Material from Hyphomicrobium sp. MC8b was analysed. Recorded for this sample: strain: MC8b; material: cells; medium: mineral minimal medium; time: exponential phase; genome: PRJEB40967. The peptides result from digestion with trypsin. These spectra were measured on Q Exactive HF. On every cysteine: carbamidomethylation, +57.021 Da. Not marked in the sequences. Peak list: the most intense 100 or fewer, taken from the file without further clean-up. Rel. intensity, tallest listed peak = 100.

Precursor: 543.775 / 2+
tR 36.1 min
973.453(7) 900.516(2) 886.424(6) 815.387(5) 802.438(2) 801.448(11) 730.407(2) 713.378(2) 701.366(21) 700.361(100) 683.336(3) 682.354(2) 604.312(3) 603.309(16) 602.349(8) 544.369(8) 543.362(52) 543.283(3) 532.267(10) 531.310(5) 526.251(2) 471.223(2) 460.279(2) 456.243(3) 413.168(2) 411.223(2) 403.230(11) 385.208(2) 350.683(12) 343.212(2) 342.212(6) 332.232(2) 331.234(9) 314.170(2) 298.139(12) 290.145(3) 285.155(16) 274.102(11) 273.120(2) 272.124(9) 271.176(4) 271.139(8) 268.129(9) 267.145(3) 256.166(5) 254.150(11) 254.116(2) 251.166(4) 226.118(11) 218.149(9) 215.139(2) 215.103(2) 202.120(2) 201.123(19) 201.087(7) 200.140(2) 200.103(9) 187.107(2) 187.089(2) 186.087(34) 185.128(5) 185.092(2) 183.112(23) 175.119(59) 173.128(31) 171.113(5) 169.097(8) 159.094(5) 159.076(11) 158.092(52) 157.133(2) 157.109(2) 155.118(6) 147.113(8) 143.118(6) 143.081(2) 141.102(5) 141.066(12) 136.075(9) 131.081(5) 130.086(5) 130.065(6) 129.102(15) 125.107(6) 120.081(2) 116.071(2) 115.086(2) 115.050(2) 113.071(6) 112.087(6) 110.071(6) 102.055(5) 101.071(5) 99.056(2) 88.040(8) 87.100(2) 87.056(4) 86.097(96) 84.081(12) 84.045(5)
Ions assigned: 175.119 y1 +R | 290.145 y2 +D | 403.230 y3 +I | 532.267 y4 +E | 603.309 y5 +A | 700.361 y6 +P | 350.683 y6++ | 815.387 y7 +D | 973.453 y9 +TG | 215.139 b2 +LT | 157.109 y1-H2O | 158.092 y1-NH3 | 273.120 y2-NH3 | 682.354 y6-H2O | 683.336 y6-NH3 | 254.150 b3-H2O | 131.081 internal TG-CO | 141.066 internal TG-H2O | 141.102 internal PA-CO | 159.076 internal TG | 169.097 internal PA | 201.087 internal AE | 274.102 internal TGD | 298.139 internal PAE | 314.170 internal AEI | 411.223 internal PAEI | 413.168 internal DPAE | 526.251 internal PAEID | 84.045 imm(E-H2O) | 86.097 imm(L/I) | 88.040 imm(D) | 102.055 imm(E) | 112.087 imm(R-NH3) | 87.100 imm(L/I) isotope | 159.094 y1-NH3 isotope | 604.312 y5 isotope | 701.366 y6 isotope
Best match: LTGDPAEIDR - secure
Modifications: none | Explained intensity: 54% | Cleavages seen: 9 of 9 | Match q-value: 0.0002 | Residues the ladder does not order: none